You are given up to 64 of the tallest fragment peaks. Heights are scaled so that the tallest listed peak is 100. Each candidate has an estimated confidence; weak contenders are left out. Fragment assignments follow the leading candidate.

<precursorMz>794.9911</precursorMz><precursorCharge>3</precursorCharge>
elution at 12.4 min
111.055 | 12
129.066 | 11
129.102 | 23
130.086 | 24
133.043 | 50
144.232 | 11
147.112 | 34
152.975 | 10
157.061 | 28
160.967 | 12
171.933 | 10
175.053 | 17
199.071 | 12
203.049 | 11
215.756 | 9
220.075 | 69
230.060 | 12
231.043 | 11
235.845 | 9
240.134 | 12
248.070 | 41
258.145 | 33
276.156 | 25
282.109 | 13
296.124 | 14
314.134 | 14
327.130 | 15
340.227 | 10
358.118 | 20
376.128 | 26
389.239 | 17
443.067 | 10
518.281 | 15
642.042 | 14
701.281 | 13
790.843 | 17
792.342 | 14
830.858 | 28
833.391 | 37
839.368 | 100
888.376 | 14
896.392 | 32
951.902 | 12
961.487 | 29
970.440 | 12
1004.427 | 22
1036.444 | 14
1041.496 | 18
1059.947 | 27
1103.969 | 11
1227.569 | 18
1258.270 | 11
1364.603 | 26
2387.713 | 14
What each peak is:
- y1 +K, 147.112
- y2 +E, 276.156
- y3 +L, 389.239
- y4 +E, 518.281
- y7 +GEE, 833.391
- y8 +K, 961.487
- y11 +C(+57.02)QD, 1364.603
- y13 2+ +SE, 790.843
- y14 2+ +P, 839.368
- y15 2+ +N, 896.392
- y17 2+ +SE, 1004.427
- b2 +C(+57.02)S, 248.070
- b3 +Q, 376.128
- y1-H2O, 129.102
- y1-NH3, 130.086
- y2-H2O, 258.145
- y14-NH3 2+, 830.858
- y16-H2O 2+, 951.902
- y18-NH3 2+, 1059.947
- b2-H2O, 230.060
- b3-H2O, 358.118
- a1, 133.043
- a2, 220.075
- internal-PSE-H2O, 296.124
- internal-PSE, 314.134
Call: C(+57.02)SQSENPSEC(+57.02)QDKGEEELEK (confidence 0.99)
Molecular formula: C92H147N27O43S2
Monoisotopic mass: 2381.9587 Da
Precursor mass error: -3.1 ppm
Bond coverage: 12 of 19
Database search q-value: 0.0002
Observed mass: 2381.951 Da

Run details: Proteins were digested with trypsin. Instrument: Q Exactive.